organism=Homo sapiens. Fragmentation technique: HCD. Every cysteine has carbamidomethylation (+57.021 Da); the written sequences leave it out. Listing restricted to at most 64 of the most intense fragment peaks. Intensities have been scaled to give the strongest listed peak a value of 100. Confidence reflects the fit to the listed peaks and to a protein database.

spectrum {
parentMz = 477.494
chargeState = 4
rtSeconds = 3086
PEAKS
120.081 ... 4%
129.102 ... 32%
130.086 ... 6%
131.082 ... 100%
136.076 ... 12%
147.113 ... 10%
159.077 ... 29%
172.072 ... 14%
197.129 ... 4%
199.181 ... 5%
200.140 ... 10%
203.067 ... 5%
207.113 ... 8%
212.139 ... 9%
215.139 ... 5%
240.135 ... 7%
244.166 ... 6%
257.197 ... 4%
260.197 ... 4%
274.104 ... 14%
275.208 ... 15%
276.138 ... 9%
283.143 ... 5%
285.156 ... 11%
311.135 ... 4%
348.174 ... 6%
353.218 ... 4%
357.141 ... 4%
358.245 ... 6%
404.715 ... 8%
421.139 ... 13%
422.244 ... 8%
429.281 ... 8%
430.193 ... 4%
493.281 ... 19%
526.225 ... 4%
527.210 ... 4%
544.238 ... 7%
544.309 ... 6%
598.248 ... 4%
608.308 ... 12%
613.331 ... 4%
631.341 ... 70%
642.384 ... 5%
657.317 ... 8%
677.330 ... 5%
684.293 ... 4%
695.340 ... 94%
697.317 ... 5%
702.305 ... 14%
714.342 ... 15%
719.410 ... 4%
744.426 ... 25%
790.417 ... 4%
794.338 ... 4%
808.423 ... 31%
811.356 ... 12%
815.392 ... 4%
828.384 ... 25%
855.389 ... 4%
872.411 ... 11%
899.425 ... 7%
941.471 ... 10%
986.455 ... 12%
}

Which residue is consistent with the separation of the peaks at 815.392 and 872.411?
Peak-to-peak difference 57.019; matches glycine (G), residue mass 57.021.

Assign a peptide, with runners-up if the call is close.
- SANGDKEIGNIISDAM(+15.99)KK | firm

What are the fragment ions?
147.113 is y_1 | 275.208 is y_2 | 422.244 is y_3 | 493.281 is y_4 | 608.308 is y_5 | 695.340 is y_6 | 348.174 is y_6++ | 808.423 is y_7 | 404.715 is y_7++ | 159.077 is b_2 | 702.305 is b_7 | 815.392 is b_8 | 872.411 is b_9 | 986.455 is b_10 | 129.102 is y_1-H2O | 130.086 is y_1-NH3 | 257.197 is y_2-H2O | 358.245 is y_3-CH4SO | 429.281 is y_4-CH4SO | 544.309 is y_5-CH4SO | 631.341 is y_6-CH4SO | 677.330 is y_6-H2O | 744.426 is y_7-CH4SO | 790.417 is y_7-H2O | 684.293 is b_7-H2O | 855.389 is b_9-NH3 | 131.082 is a_2 | 172.072 is internal NG | 203.067 is internal SD | 274.104 is internal SDA | 276.138 is internal M(+15.99)K | 285.156 is internal IGN | 421.139 is internal SDAM(+15.99) | 430.193 is internal GDKE

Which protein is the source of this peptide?
60 kDa heat shock protein, mitochondrial (HSPD1, P10809), residues 175 to 192.

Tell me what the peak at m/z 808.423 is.
The ion at m/z 808.423 is y_7, corresponding to the last 7 residues (ISDAMKK), charge 1+.

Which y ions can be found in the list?
y1, y2, y3, y4, y5, y6 and y7.

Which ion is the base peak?
Peak m/z 131.082 -> a_2: the first 2 residues (SA), charge 1+, minus CO.